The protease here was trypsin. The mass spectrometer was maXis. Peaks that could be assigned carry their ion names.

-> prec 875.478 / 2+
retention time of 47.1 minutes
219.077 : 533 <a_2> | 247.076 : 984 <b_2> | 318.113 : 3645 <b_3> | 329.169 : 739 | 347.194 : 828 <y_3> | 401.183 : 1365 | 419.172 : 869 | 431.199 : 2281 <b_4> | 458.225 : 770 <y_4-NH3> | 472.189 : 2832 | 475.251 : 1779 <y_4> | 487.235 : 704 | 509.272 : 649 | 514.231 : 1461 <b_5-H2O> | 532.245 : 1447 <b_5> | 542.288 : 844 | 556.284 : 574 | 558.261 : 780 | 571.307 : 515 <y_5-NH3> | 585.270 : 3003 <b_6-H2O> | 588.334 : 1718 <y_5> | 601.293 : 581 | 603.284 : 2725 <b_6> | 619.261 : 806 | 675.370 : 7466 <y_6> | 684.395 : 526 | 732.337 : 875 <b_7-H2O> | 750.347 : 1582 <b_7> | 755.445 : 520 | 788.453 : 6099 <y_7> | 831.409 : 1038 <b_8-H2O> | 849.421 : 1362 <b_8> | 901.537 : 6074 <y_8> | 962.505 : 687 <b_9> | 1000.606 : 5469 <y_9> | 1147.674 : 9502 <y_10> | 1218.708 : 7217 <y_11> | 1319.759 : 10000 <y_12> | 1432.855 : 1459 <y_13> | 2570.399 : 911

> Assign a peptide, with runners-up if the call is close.
DMALTAFVLISLQEAK
Est. probability: 99%

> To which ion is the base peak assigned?
Peak at m/z 1319.759, assigned y_12: the last 12 residues (TAFVLISLQEAK), charge 1+.

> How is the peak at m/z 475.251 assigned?
Assignment for m/z 475.251: y_4, i.e. the last 4 residues (QEAK), charge 1+.